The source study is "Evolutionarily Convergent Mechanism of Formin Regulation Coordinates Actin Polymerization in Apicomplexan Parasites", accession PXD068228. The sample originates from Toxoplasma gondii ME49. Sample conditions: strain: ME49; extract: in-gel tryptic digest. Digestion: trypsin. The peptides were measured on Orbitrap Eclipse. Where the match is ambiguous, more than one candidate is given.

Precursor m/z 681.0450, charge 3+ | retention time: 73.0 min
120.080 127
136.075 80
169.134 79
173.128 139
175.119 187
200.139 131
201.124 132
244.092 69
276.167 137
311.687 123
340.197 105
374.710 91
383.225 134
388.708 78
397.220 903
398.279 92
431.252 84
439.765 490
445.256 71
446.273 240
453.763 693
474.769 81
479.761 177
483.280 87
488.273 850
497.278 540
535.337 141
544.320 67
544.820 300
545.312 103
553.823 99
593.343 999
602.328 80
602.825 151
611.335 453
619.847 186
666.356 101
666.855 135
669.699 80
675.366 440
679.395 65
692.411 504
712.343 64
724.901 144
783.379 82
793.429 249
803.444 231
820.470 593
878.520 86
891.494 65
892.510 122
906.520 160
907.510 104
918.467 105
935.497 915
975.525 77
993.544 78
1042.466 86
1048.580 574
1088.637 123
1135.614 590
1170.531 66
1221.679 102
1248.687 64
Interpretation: NIK[Trimethyl]HSGNLSLDQVFSIAR [85%]; none of these [15%]
Formula: C90H149N27O27; Monoisotopic mass: 2040.1116 Da; Bonds covered: 14 of 17; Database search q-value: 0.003; Protein: Ribosomal protein RPL12 (RPL12, A0A125YT49); Species: Toxoplasma gondii
Peak labels: F immonium = 120.08 | LS-CO internal = 173.13 | y1 = 175.12 | a2 = 200.14 | LS internal = 201.12 | DQ internal = 244.09 | b5++ = 311.69 | b6++ = 340.20 | b7-NH3++ = 388.71 | b7++ = 397.22 | b3 = 398.28 | b8-NH3++ = 445.26 | y4 = 446.27 | b8++ = 453.76 | b9-H2O++ = 488.27 | b9++ = 497.28 | b4 = 535.34 | b10-H2O++ = 544.82 | b10-NH3++ = 545.31 | b10++ = 553.82 | y5 = 593.34 | b11-H2O++ = 602.33 | b11-NH3++ = 602.83 | b11++ = 611.34 | b12-H2O++ = 666.36 | b12-NH3++ = 666.86 | b12++ = 675.37 | b6 = 679.40 | y6 = 692.41 | b13++ = 724.90 | b7 = 793.43 | y7-NH3 = 803.44 | y7 = 820.47 | a8 = 878.52 | b8 = 906.52 | y16++ = 907.51 | y8-NH3 = 918.47 | y8 = 935.50 | b9-H2O = 975.53 | b9 = 993.54 | y9 = 1048.58 | b10-H2O = 1088.64 | y10 = 1135.61 | b11 = 1221.68 | y11 = 1248.69